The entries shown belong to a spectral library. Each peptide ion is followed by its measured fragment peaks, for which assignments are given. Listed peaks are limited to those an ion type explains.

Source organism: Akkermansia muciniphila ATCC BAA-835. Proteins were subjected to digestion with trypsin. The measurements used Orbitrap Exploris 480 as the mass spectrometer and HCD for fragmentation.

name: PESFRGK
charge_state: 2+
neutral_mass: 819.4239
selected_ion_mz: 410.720
mz: [120.081, 129.102, 147.112, 187.108, 199.107, 204.134, 227.102, 314.134, 337.667, 343.208, 353.187, 360.235, 362.192, 391.209, 401.714, 402.210, 507.304, 520.251, 576.325, 577.309, 594.335, 705.367, 706.357, 723.377]
intensity: [12, 35, 11, 17, 376, 18, 175, 21, 13, 12, 25, 18, 13, 28, 58, 36, 67, 26, 28, 69, 919, 115, 87, 999]
label: ["immonium F", "y_1-H2O", "y_1", "y_2-NH3", "a_2", "y_2", "b_2", "b_3", "b_6 2+", "y_3-NH3", "y_6-H2O 2+", "y_3", "y_6 2+", "int(SFR)", "parent-H2O 2+", "parent-NH3 2+", "y_4", "int(ESFR)", "y_5-H2O", "y_5-NH3", "y_5", "y_6-H2O", "y_6-NH3", "y_6"]
Confidence: 99%

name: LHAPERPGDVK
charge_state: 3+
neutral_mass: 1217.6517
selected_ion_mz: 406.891
mz: [110.071, 129.102, 130.086, 147.113, 181.108, 223.155, 228.171, 246.181, 251.150, 322.187, 369.196, 449.242, 484.761, 487.245, 515.282, 553.295, 652.304, 897.479]
intensity: [843, 999, 186, 338, 109, 339, 50, 516, 756, 175, 271, 236, 281, 142, 47, 65, 537, 131]
label: ["immonium H", "y_1-H2O", "y_1-NH3", "y_1", "y_3 2+", "a_2", "y_2-H2O", "y_2", "b_2", "b_3", "y_10 3+", "y_8 2+", "y_9 2+", "b_9 2+", "y_5", "y_10 2+", "int(PERPGD)", "y_8"]
Confidence: 99%